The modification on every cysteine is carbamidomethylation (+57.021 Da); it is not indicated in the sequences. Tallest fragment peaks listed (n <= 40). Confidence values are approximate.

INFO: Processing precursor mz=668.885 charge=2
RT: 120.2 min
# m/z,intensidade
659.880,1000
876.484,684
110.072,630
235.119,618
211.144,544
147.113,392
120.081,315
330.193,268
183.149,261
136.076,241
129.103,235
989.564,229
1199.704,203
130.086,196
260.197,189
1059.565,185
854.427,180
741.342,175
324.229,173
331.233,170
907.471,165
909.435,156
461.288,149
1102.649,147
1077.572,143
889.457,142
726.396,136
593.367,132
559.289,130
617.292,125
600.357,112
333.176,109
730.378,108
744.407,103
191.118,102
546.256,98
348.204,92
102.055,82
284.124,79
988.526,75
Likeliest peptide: HPIIPADYVAIK (99%)
PTMs: none | Formula: C64H101N15O16 | Monoisotopic mass: 1335.7551 Da | Bond coverage: 9 of 11 | Protein match: Carbamoyl-phosphate synthase [ammonia], mitochondrial (CPS1, P31327) | Position in protein: 1298-1309 | Taxon: Homo sapiens | Observed mass: 1335.755 Da
Identified fragments:
147.113,y1
260.197,y2
331.233,y3
593.367,y5
876.484,y8
989.564,y9
1102.649,y10
1199.704,y11
600.357,y11²⁺
235.119,b2
348.204,b3
461.288,b4
744.407,b7
907.471,b8
1077.572,b10
129.103,y1-H2O
130.086,y1-NH3
330.193,b3-H2O
726.396,b7-H2O
889.457,b8-H2O
988.526,b9-H2O
1059.565,b10-H2O
659.880,precursor-H2O²⁺
183.149,int PI-CO
211.144,int PI
284.124,int PAD
324.229,int PII
546.256,int PADYV
617.292,int PADYVA
110.072,H immonium
136.076,Y immonium

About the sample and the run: Derived from Homo sapiens. Recorded for this sample: method: Q Exactive, LC-MS/MS. The peptide ions were fragmented by HCD.